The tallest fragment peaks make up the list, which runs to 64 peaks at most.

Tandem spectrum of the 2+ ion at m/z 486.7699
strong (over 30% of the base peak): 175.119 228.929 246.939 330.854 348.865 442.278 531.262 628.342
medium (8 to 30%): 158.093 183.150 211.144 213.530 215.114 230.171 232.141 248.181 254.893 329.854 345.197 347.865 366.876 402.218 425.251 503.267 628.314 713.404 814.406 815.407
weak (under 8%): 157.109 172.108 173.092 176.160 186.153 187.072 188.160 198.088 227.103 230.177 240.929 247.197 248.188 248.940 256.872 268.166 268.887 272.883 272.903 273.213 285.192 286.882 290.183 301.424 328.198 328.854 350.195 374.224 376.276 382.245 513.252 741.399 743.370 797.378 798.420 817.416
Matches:
1) (+229.16)-DGEPGLR	moderate
2) (+229.16)-DGEPLGR	very low
Measured neutral mass: 971.525 Da
Ion assignments under the best match: 157.11 y1-H2O, 158.09 y1-NH3, 175.12 y1, 230.17 whole tag, 268.17 internal PGL, 328.20 y3-NH3, 345.20 b1, 374.22 a2, 402.22 b2, 425.25 y4-NH3, 442.28 y4, 503.27 a3, 513.25 b3-H2O, 531.26 b3, 628.31 b4, 628.34 y6, 798.42 b6

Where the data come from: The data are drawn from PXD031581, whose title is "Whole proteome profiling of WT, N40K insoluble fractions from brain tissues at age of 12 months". The sample is from Mus musculus. The protease here was trypsin. Acquisition: HCD on Q Exactive HF.